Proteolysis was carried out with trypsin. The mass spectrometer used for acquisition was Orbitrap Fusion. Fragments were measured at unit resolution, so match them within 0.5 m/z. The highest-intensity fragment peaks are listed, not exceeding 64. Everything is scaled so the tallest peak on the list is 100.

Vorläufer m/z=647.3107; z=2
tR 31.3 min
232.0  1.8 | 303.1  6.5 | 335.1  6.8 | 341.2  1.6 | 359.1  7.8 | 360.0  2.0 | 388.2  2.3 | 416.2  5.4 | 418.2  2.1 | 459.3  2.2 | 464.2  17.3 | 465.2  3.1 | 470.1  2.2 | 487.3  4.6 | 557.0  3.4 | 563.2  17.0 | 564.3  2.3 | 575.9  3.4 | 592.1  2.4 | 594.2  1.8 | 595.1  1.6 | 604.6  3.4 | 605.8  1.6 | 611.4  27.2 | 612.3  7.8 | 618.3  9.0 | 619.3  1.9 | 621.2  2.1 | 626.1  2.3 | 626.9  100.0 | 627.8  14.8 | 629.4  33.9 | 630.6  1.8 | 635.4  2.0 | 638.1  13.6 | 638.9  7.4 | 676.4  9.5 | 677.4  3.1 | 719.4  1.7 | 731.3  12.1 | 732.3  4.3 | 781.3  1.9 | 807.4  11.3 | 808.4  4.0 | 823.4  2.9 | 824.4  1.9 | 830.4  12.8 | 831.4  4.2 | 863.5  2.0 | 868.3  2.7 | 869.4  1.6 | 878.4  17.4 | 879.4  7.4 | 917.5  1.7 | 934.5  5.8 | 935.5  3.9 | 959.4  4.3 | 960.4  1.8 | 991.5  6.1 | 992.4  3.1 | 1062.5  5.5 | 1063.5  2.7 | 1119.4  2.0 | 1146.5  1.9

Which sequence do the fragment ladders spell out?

The precursor appears at m/z 647.3107 with charge 2+; its neutral mass is 1292.607 Da.

y ladder, read from the C-terminal end, beginning with water plus a proton (19.018):
y2 335.1: +316.1 = possibly C(+57.02) + R (order not shown)
y3 464.2: +129.1 = E
y4 563.2: +99.0 = V
y5 676.4: +113.2 = L/I
y6 807.4: +131.0 = M
y7 878.4: +71.0 = A
y8 991.5: +113.1 = L/I
y9 1062.5: +71.0 = A
End of the y ladder to MH+: 231.1 = possibly A + C(+57.02) (order not shown)

b ladder, starting at 1.007 for a proton, read from the N-terminus:
b2 232.0: +231.0 = possibly A + C(+57.02) (order not shown)
b3 303.1: +71.1 = A
b4 416.2: +113.1 = L/I
b5 487.3: +71.1 = A
b6 618.3: +131.0 = M
b7 731.3: +113.0 = L/I
b8 830.4: +99.1 = V
b9 959.4: +129.0 = E
b10 1119.4: +160.0 = C(+57.02)
Step from the final b ion to the whole peptide (MH+ - H2O): 156.2 = R

Reading, N- to C-terminus: <231.0>ALAMLVEC[Carbamidomethyl]R (unresolved stretches are given as masses). L stands for leucine or isoleucine, which have the same mass.

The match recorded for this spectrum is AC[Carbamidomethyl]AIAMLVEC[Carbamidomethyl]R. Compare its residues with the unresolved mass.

The gap of 231.0 is AC[Carbamidomethyl], calculated 231.068.
Calculated mass 1292.604 Da; observed 1292.607 Da.

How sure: very high
Fragment ions:
232.0,b(2)+
303.1,b(3)+
335.1,y(2)+
388.2,a(4)+
416.2,b(4)+
459.3,a(5)+
464.2,y(3)+
465.2,y(3)+ iso1
487.3,b(5)+
563.2,y(4)+
564.3,y(4)+ iso1
618.3,b(6)+
619.3,b(6)+ iso1
638.1,prec-H2O++
676.4,y(5)+
677.4,y(5)+ iso1
731.3,b(7)+
732.3,b(7)+ iso1
807.4,y(6)+
808.4,y(6)+ iso1
830.4,b(8)+
831.4,b(8)+ iso1
878.4,y(7)+
879.4,y(7)+ iso1
959.4,b(9)+
960.4,b(9)+ iso1
991.5,y(8)+
992.4,y(8)+ iso1
1062.5,y(9)+
1063.5,y(9)+ iso1
1119.4,b(10)+